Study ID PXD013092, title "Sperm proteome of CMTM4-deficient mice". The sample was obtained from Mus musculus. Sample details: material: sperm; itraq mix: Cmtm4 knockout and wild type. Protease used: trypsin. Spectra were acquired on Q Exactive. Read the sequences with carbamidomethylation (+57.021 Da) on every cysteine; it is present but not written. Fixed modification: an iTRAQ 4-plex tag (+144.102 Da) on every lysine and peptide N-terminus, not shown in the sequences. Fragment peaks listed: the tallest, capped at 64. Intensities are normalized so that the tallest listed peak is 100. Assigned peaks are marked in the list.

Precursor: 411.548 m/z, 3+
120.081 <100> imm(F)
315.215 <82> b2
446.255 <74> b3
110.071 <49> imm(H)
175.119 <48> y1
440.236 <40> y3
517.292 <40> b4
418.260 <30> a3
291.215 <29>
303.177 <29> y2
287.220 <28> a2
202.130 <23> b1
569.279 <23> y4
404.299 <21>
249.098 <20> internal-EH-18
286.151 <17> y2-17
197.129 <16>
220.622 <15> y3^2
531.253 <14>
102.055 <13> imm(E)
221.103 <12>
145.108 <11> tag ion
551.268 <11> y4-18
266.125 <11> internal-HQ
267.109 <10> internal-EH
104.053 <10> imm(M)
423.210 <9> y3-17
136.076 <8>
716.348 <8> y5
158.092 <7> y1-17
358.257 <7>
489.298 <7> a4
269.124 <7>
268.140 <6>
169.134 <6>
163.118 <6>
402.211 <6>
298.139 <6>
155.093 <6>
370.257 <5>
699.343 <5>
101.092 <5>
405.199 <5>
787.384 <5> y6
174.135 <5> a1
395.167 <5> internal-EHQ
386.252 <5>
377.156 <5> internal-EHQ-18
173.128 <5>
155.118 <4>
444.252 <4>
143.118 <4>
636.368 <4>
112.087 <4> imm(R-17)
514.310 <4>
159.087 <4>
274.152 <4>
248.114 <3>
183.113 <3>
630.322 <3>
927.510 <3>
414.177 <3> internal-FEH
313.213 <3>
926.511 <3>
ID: GLMAFEHQR - very strong, 99%
Bond coverage: 8 of 8 | Organism: Mus musculus | Precursor neutral mass: 1231.622 Da | Residues the ladder does not order: none